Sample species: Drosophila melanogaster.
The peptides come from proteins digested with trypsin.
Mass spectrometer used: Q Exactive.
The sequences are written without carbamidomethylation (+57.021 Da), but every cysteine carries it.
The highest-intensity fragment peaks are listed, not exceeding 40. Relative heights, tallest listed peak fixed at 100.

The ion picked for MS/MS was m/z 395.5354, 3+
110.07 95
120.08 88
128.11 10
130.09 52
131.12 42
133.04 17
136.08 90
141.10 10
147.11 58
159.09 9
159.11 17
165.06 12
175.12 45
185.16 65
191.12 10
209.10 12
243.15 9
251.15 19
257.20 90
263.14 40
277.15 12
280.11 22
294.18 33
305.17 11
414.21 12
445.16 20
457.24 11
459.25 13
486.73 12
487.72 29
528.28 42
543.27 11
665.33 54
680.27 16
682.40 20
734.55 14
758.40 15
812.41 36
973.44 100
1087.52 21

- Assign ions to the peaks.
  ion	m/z
H immonium	110.07
F immonium	120.08
y1-NH3	130.09
C(cam) immonium	133.04
Y immonium	136.08
y1	147.11
a2	185.16
int. HA	209.10
y2-NH3	277.15
y2	294.18
int. CFH	445.16
y3	457.24
y7++	486.73
y4	528.28
y8++	543.27
y5	665.33
y6	812.41

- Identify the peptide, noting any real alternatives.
  VLCFHAYFK, probability 99%

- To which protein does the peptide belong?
  FI06517p (CG8959-RA, C1C543), residues 110 to 118; it is shared, with other genes numbering 2.